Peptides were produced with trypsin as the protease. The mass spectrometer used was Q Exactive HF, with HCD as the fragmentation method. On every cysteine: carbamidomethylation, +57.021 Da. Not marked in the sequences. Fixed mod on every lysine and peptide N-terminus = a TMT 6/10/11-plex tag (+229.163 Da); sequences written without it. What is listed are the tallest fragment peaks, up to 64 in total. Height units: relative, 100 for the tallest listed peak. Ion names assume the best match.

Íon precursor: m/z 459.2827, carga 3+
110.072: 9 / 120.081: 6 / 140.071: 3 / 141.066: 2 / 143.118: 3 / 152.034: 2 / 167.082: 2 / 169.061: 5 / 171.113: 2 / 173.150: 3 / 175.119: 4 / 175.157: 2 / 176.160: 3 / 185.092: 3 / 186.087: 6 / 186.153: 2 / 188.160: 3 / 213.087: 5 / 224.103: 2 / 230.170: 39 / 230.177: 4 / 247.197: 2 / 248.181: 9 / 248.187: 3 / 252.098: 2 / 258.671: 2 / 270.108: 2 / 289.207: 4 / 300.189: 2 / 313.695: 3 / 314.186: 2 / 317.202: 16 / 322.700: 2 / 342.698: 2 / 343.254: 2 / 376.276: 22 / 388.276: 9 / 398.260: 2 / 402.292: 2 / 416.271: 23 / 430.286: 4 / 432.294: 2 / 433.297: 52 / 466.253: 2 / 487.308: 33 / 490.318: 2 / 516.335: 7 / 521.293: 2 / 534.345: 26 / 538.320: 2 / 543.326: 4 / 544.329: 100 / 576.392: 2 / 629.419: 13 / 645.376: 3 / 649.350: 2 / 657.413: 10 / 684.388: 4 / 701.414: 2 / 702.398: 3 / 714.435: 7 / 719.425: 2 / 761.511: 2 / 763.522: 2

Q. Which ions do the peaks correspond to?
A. {"y1 +K": 376.276, "y2 +G": 433.297, "y3 +T": 534.345, "y5 +GQ": 719.425, "b1 +S": 317.202, "b2 +V": 416.271, "b3 +A": 487.308, "b4 +G": 544.329, "b5 +I": 657.413, "b6 +G": 714.435, "y3-H2O": 516.335, "y3-H2O²⁺": 258.671, "y4-NH3": 645.376, "y4-H2O²⁺": 322.700, "y5-H2O": 701.414, "y5-NH3": 702.398, "b2-H2O": 398.260, "a1": 289.207, "a2": 388.276, "a5": 629.419, "VA-CO internal": 143.118, "VA internal": 171.113, "GQ internal": 186.087, "whole tag": 230.170}

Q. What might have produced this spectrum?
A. SVAGIGQTGK
Est. probability: 99%

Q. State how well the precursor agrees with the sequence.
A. The m/z calculates to 459.2818, so the error is +1.9 ppm.